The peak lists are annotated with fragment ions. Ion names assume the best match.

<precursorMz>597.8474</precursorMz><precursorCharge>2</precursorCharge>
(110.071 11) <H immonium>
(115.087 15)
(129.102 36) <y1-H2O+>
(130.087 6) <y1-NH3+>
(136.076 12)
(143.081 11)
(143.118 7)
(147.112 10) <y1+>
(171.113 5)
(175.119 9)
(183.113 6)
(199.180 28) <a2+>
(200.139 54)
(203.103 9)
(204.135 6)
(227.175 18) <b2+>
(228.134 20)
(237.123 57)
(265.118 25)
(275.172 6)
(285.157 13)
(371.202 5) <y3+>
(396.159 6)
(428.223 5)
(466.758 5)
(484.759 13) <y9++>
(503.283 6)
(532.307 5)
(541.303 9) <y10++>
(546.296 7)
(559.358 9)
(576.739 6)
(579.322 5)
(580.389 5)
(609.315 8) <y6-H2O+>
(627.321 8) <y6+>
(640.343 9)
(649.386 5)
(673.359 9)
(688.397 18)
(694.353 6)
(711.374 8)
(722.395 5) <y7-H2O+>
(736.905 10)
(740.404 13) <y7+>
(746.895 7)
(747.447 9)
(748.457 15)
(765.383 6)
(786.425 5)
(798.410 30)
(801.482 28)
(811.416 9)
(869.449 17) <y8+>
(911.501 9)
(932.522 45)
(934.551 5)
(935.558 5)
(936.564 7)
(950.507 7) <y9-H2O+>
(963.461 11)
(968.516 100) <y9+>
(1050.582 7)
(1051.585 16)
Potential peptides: {"IIVELNAAHSK": "99%"}
PTMs: none | Molecular formula: C53H91N15O16 | Monoisotopic mass: 1193.6768 Da | Error: +2.9 ppm | Intensity explained: 33% | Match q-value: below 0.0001 | From protein: Succinate CoA transferase (Amuc_0206, B2UMA1) | Protein positions: 155-165 | Precursor neutral mass: 1193.680 Da
Looks chimeric with: NIGISAHIDAGK, 2+, precursor 598.33. Ions: 204.14: y2+ | 228.13: b2+ | 275.17: y3+ | 285.16: b3+ | 503.28: y5+ | 640.34: y6+ | 711.37: y7+ | 798.41: y8+

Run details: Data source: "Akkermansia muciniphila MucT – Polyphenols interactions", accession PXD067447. organism=Akkermansia muciniphila ATCC BAA-835. Sample conditions: strain: MucT (ATCC BAA-835); material: cells; medium: basal medium; treatment: vehicle control; time: 21 h. Enzyme: trypsin. For these measurements the instrument was Orbitrap Exploris 480 and fragmentation was done by HCD.